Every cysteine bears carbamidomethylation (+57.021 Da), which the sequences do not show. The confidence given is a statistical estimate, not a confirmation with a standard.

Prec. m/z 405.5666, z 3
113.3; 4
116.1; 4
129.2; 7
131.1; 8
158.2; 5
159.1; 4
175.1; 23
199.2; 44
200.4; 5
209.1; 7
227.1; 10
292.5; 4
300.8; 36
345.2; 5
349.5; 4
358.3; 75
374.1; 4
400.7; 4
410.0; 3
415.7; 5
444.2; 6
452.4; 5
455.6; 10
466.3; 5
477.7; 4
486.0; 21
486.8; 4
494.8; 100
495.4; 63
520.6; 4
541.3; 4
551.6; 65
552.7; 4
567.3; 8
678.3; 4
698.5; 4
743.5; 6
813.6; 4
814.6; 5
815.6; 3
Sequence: LLGTDDRVVAR, probability 99%
Mods: none
Elemental formula: C51H91N17O17
Calculated mass: 1213.6779 Da
Precursor error: +0.1 ppm
Explained intensity: 65%
Cleavages seen: 9 of 10
Order not shown by the fragments: V9-A10
Assignments: 175.1 is y1+; 199.2 is a2+; 209.1 is b2-H2O+; 227.1 is b2+; 300.8 is y5++; 345.2 is y3+; 358.3 is y6++; 415.7 is y7++; 444.2 is y4+; 466.3 is y8++; 494.8 is y9++; 520.6 is b10++; 551.6 is y10++

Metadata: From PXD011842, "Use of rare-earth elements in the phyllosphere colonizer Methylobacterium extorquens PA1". The sample originates from Methylorubrum extorquens PA1. Recorded for this sample: strain: PA1; material: bacterial cells. Digestion enzyme: trypsin. Instrument: Orbitrap Fusion; fragmentation: HCD. MS2 resolution: low (0.5 m/z tolerance).